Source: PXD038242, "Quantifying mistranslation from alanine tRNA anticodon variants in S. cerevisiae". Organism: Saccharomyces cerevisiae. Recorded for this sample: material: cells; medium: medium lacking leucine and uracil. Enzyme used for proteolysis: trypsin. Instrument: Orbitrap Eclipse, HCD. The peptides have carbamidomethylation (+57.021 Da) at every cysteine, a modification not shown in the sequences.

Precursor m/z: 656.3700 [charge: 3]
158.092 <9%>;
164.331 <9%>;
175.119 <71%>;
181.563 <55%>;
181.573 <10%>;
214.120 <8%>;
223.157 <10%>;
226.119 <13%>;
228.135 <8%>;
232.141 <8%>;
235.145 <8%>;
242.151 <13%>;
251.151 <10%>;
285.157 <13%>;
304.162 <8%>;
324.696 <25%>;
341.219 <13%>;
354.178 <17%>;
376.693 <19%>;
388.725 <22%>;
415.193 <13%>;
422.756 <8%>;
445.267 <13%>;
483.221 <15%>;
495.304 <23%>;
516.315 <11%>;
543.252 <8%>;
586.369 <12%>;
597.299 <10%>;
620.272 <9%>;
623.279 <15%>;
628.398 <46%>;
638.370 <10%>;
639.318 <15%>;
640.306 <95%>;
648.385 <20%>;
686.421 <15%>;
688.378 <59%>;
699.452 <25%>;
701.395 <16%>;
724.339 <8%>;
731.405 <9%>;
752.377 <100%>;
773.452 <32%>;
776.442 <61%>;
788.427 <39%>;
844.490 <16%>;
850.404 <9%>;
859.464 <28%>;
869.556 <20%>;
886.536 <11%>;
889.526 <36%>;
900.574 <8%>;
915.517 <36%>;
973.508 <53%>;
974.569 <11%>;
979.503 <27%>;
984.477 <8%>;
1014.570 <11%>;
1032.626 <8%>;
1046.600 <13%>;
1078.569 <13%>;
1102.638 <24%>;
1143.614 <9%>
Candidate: HIAVGK(+42.01)QIVNIPSFM(+15.99)VR
P(correct): 99%
Modified residues: acetylation on K6 and oxidation on M15; Chemical formula: C89H147N25O23S; Monoisotopic mass: 1966.0822 Da; Precursor error: +3.0 ppm; Matched intensity: 43%; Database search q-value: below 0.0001; Order not fixed by the main ion series: A3-K6, P12-V16
Assignments: 158.092 y1-NH3; 175.119 y1; 223.157 a2; 228.135 int AVG; 251.151 b2; 324.696 b6++; 341.219 int QIV; 376.693 y6++; 388.725 b7++; 445.267 b8++; 648.385 b6; 688.378 y6-CH4SO; 752.377 y6; 776.442 b7; 889.526 b8; 915.517 y16++; 979.503 y8; 1014.570 y9-CH4SO; 1078.569 y9; 1102.638 b10